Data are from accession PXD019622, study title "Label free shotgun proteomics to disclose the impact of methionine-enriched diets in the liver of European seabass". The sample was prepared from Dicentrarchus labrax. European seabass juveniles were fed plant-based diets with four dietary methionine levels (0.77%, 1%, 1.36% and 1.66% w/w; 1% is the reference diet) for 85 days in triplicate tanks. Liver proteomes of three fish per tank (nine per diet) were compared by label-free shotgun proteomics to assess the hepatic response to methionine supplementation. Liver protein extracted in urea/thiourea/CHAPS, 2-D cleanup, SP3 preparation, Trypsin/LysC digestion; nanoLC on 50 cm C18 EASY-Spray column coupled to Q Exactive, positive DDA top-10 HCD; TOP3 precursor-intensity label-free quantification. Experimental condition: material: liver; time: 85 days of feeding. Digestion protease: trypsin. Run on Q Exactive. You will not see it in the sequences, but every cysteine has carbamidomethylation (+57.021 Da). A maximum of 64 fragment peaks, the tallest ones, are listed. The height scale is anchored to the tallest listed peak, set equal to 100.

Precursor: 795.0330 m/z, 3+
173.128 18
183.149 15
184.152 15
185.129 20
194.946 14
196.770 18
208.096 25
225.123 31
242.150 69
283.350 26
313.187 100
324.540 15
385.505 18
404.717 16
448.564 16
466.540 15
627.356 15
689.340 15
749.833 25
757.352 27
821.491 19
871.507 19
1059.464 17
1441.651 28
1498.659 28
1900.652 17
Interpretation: IQAISDAGEGPFSDTHTFCTTK
Estimated confidence: 60%
Identified fragments: 757.35 is y6, 1441.65 is y12, 1498.66 is y13, 749.83 is y13 2+, 242.15 is b2, 313.19 is b3, 225.12 is b2-NH3, 1059.46 is b20-H2O 2+, 185.13 is internal AI